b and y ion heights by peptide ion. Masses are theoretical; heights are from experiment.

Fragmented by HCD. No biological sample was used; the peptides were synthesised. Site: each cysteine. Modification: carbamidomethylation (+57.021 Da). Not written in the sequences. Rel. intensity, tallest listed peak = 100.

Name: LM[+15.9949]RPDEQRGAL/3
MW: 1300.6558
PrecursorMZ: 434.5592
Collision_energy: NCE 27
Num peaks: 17
132.102 13 y1
209.118 3 b3++
261.127 2 b2
315.157 4 b5++
379.679 2 b6++
416.262 3 y4
417.228 4 b3
443.225 3 y8++
521.275 31 y9++
544.320 13 y5
550.269 4 b9++
585.788 29 b10++
594.793 100 y10++
629.308 3 b5
673.363 7 y6
788.390 2 y7
885.442 3 y8

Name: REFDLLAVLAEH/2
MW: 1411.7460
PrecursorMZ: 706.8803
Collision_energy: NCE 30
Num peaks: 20
156.077 100 y1
285.119 24 y2
356.156 26 y3
387.711 4 b6++
423.229 15 b7++
469.241 16 y4
472.764 21 b8++
529.306 9 b9++
548.246 19 b4
564.824 3 b10++
568.309 6 y5
639.346 4 y6
661.330 4 b5
752.430 1 y7
774.414 11 b6
845.452 27 b7
944.520 37 b8
1057.604 24 b9
1128.641 27 b10
1257.684 59 b11

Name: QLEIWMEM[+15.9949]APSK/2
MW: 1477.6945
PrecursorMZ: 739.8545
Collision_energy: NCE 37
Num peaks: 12
147.113 14 y1
234.145 19 y2
242.150 30 b2
331.198 100 y3
371.193 45 b3
402.235 33 y4
549.270 17 y5
678.313 18 y6
809.353 28 y7
995.432 31 y8
1108.517 6 y9
1237.559 5 y10

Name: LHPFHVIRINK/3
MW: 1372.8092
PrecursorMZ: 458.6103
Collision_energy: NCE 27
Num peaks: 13
147.113 2 y1
251.150 39 b2
316.669 1 b5++
371.750 1 y6++
440.280 17 y7++
513.814 5 y8++
530.341 2 y4
562.340 100 y9++
630.870 2 y10++
632.330 2 b5
643.425 7 y5
742.493 7 y6
879.552 4 y7

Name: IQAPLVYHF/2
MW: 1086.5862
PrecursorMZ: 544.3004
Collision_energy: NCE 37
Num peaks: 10
166.086 67 y1
242.150 88 b2
303.145 100 y2
313.187 11 b3
388.211 16 y6++
466.208 48 y3
565.277 21 y4
678.361 15 y5
775.414 35 y6
846.451 25 y7

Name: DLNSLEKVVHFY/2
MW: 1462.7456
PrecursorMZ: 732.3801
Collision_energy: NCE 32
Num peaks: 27
182.081 14 y1
229.118 53 b2
329.150 79 y2
343.161 35 b3
430.193 36 b4
450.245 3 b8++
461.245 2 y7++
466.208 83 y3
517.787 6 y8++
543.277 9 b5
561.303 18 y9++
565.277 21 y4
568.309 100 b10++
618.325 39 y10++
641.843 27 b11++
664.345 18 y5
672.320 12 b6
674.867 13 y11++
792.440 22 y6
800.415 7 b7
899.483 35 b8
921.483 32 y7
998.552 65 b9
1034.567 16 y8
1121.599 19 y9
1135.611 23 b10
1235.642 12 y10

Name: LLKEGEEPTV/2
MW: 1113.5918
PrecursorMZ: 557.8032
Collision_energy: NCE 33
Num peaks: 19
118.086 23 y1
219.134 37 y2
227.175 29 b2
316.187 100 y3
335.692 1 b6++
355.270 6 b3
400.213 7 b7++
445.229 6 y4
448.740 10 b8++
484.313 21 b4
499.264 2 b9++
541.334 4 b5
631.293 1 y6
760.336 3 y7
799.420 69 b7
888.431 63 y8
896.472 3 b8
997.520 9 b9
1001.515 16 y9

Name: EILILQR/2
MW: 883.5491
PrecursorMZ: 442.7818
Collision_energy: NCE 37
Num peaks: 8
175.119 45 y1
243.134 20 b2
303.178 23 y2
356.218 3 b3
416.262 100 y3
529.346 72 y4
642.430 82 y5
755.514 2 y6

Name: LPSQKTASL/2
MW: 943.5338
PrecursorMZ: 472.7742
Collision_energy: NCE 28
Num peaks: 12
132.102 4 y1
211.144 6 b2
219.134 7 y2
367.706 1 y7++
407.227 7 b8++
416.232 100 y8++
519.314 4 y5
647.372 5 y6
726.414 2 b7
734.404 23 y7
813.446 3 b8
831.457 15 y8

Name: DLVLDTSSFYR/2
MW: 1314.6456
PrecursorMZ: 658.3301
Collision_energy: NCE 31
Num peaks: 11
175.119 4 y1
229.118 100 b2
328.187 42 b3
338.182 2 y2
441.271 2 b4
572.283 5 y4
659.315 15 y5
760.362 38 y6
875.389 71 y7
988.473 91 y8
1087.542 22 y9